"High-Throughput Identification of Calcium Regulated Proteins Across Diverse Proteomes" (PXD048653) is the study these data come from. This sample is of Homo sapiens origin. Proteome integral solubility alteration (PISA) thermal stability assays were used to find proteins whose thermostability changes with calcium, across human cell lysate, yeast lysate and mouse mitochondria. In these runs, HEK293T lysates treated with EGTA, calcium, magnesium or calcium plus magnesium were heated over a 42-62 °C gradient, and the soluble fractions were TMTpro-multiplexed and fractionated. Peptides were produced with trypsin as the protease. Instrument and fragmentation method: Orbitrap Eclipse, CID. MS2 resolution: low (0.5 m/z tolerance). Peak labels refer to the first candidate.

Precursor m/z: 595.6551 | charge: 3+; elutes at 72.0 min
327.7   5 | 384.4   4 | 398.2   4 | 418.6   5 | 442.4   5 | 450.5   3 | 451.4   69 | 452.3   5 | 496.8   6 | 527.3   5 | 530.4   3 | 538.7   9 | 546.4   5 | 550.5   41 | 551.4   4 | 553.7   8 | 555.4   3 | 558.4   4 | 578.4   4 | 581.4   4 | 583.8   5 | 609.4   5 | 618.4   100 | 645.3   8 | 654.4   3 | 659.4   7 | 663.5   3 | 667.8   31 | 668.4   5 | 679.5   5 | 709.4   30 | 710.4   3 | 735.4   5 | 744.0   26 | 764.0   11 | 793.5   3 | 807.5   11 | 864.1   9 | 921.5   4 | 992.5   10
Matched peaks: 451.4 y1 | 496.8 b6²⁺ | 538.7 y7²⁺ | 550.5 y2 | 551.4 y2+i | 578.4 b2 | 609.4 b8-H2O²⁺ | 618.4 b8²⁺ | 667.8 b9²⁺ | 679.5 y3 | 709.4 b3 | 710.4 b3+i | 793.5 y4 | 921.5 b5 | 992.5 b6
Possible identities:
  [TMTpro]-LC[Carbamidomethyl]MPDANEVK[TMTpro], 0.99
Mods: a TMTpro tag on the N-terminus, carbamidomethylation on C2 and a TMTpro tag on K10
Precursor mass error: -1.3 ppm
Share of listed intensity explained: 68%
Bond coverage: 7 of 9
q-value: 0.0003
Protein: Inositol polyphosphate 5-phosphatase OCRL (OCRL, Q01968)
Position in protein: 427-436
Protein's organism: Homo sapiens
Measured neutral mass: 1783.943 Da
Stretches of unproven order: L1-C2, P4-D5